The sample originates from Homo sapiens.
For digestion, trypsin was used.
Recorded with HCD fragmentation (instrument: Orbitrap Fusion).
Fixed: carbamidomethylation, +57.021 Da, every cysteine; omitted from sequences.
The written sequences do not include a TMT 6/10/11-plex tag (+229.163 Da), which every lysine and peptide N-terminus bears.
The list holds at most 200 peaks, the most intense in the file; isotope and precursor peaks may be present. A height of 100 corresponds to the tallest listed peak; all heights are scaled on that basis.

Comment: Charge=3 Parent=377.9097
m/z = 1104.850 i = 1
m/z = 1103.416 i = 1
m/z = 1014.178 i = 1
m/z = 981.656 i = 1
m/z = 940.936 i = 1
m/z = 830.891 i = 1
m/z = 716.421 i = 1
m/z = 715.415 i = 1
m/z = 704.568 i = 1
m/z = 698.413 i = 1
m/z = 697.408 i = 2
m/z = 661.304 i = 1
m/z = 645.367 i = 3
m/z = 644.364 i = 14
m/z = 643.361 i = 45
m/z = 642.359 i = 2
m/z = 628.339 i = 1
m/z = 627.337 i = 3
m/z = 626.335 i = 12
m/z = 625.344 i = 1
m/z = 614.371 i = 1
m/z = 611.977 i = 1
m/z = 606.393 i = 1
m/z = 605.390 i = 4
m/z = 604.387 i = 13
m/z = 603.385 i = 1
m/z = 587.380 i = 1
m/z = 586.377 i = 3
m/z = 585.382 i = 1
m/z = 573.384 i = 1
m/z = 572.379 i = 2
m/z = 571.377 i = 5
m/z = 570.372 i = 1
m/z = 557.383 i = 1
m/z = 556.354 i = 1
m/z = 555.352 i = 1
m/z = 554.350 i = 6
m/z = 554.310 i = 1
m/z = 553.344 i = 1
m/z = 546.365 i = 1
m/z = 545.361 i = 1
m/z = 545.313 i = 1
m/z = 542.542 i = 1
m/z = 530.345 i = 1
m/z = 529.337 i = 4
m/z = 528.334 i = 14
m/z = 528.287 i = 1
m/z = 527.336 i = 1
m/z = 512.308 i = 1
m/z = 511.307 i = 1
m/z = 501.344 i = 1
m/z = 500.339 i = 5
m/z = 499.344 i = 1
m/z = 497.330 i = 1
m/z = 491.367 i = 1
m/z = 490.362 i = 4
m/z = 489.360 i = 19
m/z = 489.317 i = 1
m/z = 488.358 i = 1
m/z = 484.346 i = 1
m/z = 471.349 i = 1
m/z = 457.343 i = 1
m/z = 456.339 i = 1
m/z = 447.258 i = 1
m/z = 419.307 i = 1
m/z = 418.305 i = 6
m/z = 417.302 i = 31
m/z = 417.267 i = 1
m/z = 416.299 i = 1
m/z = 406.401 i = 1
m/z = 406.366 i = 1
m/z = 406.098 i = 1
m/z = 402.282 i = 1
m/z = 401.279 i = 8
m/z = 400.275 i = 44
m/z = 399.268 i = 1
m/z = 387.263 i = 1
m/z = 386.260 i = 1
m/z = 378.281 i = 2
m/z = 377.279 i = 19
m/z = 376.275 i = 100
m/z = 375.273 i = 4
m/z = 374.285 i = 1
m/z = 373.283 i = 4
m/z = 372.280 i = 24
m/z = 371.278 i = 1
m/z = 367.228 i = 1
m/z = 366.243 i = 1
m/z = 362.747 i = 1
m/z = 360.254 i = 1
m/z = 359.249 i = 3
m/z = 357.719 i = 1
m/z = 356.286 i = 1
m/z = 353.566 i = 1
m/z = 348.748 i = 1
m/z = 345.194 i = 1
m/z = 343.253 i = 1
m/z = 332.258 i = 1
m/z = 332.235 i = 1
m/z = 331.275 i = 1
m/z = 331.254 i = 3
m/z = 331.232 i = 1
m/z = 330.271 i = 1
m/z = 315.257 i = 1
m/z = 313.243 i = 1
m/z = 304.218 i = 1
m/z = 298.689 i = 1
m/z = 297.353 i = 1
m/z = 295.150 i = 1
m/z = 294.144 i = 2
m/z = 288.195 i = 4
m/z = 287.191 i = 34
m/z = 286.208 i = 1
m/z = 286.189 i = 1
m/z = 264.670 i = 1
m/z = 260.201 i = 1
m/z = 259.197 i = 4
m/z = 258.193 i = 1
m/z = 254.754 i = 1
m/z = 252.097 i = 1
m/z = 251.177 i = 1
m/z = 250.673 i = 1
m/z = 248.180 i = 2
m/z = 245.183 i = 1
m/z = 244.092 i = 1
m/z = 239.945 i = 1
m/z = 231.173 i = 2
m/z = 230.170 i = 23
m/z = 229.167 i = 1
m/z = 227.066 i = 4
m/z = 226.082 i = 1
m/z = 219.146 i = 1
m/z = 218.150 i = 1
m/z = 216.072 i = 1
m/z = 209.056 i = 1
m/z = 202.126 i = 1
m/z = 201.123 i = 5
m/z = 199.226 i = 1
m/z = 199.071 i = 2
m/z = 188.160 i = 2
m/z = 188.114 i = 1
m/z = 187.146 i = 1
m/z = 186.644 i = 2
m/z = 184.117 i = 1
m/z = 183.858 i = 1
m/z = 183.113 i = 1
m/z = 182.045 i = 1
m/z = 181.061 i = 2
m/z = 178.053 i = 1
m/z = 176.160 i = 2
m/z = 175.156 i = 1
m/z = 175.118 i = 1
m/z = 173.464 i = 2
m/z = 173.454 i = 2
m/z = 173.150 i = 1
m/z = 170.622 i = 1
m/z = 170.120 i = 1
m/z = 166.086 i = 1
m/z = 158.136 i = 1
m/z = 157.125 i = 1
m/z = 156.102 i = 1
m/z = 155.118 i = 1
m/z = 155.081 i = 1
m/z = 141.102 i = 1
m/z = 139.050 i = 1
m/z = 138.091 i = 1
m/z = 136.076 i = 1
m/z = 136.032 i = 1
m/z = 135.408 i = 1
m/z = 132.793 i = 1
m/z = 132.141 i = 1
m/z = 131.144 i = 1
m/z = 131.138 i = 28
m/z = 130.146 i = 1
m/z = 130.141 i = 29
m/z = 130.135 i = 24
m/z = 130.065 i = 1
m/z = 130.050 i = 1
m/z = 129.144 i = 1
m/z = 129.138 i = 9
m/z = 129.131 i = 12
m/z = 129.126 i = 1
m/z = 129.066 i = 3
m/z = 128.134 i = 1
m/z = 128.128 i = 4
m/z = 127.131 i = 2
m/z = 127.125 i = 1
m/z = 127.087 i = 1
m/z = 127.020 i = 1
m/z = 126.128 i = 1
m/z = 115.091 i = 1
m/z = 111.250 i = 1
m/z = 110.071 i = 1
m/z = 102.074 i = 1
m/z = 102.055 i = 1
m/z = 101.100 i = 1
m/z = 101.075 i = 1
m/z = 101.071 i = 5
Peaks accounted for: 376.275 y1 +K; 489.360 y2 +I; 245.183 y2 2+; 604.387 y3 +D; 287.191 b1 +G; 528.334 b4 +GAL; 643.361 b5 +D; 359.249 y1-NH3; 471.349 y2-H2O; 586.377 y3-H2O; 259.197 a1; 500.339 a4; 101.071 int GA-CO; 129.066 int GA; 230.170 whole tag; 126.128 reporter; 127.125 reporter; 127.131 reporter; 128.128 reporter; 128.134 reporter; 129.126 reporter; 129.131 reporter; 129.138 reporter; 129.144 reporter; 130.135 reporter; 130.141 reporter; 130.146 reporter; 131.138 reporter; 131.144 reporter; 132.141 reporter isotope; 231.173 whole tag isotope; 260.201 a1 isotope; 288.195 b1 isotope; 360.254 y1-NH3 isotope; 377.279 y1 isotope; 378.281 y1 2nd isotope; 490.362 y2 isotope; 491.367 y2 2nd isotope; 501.344 a4 isotope; 529.337 b4 isotope; 530.345 b4 2nd isotope; 587.380 y3-H2O isotope; 605.390 y3 isotope; 606.393 y3 2nd isotope; 644.364 b5 isotope; 645.367 b5 2nd isotope
Assignment: GGALDIK
Certainty: 0.90
Modified residues: only the fixed ones; Error: +0.7 ppm; Explained intensity: 65%; Bond coverage: 4 of 6; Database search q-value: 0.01; Source protein: Glutamate receptor ionotropic, delta-2 (GRID2, O43424); Residues: 823-829; Precursor neutral mass: 1130.707 Da; Order not shown by the fragments: G2-L4